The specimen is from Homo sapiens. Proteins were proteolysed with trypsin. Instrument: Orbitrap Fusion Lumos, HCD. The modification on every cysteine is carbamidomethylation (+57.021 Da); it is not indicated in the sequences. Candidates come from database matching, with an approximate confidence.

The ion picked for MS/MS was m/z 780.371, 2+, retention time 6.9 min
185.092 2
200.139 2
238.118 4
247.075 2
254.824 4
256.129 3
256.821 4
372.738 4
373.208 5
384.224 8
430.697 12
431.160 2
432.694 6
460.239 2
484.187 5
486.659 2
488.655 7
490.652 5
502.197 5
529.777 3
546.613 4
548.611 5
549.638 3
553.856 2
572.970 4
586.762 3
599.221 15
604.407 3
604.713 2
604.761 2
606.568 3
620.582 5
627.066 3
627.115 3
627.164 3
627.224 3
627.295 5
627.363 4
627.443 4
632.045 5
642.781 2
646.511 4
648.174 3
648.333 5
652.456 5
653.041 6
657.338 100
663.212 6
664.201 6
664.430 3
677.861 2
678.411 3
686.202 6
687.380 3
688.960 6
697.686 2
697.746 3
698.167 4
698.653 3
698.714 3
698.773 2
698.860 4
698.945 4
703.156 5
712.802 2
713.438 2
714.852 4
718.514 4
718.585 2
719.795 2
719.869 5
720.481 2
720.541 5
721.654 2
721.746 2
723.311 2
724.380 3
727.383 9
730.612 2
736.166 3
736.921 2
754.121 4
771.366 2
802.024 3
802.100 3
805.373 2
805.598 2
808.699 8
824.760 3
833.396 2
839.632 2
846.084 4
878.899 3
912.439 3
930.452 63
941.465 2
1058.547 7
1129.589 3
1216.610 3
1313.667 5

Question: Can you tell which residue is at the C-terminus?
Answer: It is lysine (K).

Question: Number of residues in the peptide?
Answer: 15 amino acid residues.

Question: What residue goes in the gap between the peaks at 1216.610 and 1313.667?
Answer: The difference is 97.057, which corresponds to proline (P), residue mass 97.053.

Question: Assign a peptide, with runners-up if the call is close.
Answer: MDPSAKPSASQSPEK (0.99)

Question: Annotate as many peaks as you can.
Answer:
657.338 y13^2+
930.452 y9
384.224 internal PSAK
1058.547 y10
648.333 y13-H2O^2+
373.208 y3
502.197 b5
1313.667 y13
484.187 b5-H2O
714.852 y14^2+
238.118 internal PSA-H2O
1129.589 y11
1216.610 y12
529.777 y10^2+
256.129 internal PSA
912.439 y9-H2O
833.396 y8
460.239 y4
200.139 internal AK
771.366 parent-H2O^2+
247.075 b2
185.092 internal PS
431.160 b4

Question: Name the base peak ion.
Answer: The ion observed at m/z 657.338 is y13^2+. It represents the last 13 residues (PSAKPSASQSPEK), charge 2+.

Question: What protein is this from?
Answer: Transcription factor SOX-11 (SOX11, P35716), residues 126 to 140.